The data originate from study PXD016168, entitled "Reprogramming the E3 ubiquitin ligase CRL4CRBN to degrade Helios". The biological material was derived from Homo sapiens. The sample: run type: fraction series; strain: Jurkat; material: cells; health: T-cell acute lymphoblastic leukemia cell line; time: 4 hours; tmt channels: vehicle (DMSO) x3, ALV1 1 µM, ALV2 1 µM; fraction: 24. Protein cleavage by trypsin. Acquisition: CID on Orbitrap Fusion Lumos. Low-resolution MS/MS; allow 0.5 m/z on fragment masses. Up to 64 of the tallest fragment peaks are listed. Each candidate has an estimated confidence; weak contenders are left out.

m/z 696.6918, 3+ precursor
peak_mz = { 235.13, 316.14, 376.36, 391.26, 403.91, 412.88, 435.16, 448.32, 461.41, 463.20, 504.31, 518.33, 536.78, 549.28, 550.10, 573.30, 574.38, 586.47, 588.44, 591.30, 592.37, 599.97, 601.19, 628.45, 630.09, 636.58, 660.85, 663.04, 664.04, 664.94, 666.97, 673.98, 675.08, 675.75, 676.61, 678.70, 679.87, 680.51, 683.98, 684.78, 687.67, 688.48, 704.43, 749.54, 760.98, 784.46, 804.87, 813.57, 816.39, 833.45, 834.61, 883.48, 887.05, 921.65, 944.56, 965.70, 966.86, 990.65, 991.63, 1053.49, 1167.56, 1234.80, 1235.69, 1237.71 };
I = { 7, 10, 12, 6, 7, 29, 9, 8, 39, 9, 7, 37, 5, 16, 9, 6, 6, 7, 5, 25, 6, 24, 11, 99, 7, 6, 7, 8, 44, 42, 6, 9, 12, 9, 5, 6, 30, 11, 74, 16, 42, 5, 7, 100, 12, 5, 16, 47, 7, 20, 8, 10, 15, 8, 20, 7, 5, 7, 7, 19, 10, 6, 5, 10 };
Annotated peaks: 376.36: y1 | 687.67: y4 | 412.88: y5(2+) | 921.65: y6 | 461.41: y6(2+) | 599.97: y8(2+) | 628.45: y9(2+) | 749.54: y11(2+) | 813.57: y12(2+) | 887.05: y13(2+) | 944.56: y14(2+) | 316.14: b3 | 463.20: b4 | 591.30: b5 | 704.43: b6 | 833.45: b7 | 1053.49: b9 | 1167.56: b10 | 1237.71: y9-H2O | 683.98: y10-H2O(2+) | 573.30: b5-H2O | 574.38: b5-NH3 | 816.39: b7-NH3 | 518.33: b9-H2O(2+) or y7(2+) | 592.37: b5+i | 688.48: y4+i | 834.61: b7+i
Possible identities:
1. AEDFQIEGYNPHPTIK(tmt), 99%
Modified residues: a TMT 6/10/11-plex tag on K16 | Formula: C92[13C]4H143N22[15N]O29 | Theoretical neutral mass: 2087.0527 Da | Backbone bonds with an ion: 12 of 15 | Source protein: Thymidylate synthase (TYMS, P04818) | Observed mass: 2087.054 Da | Residues the ladder does not order: A1-E2, P13-I15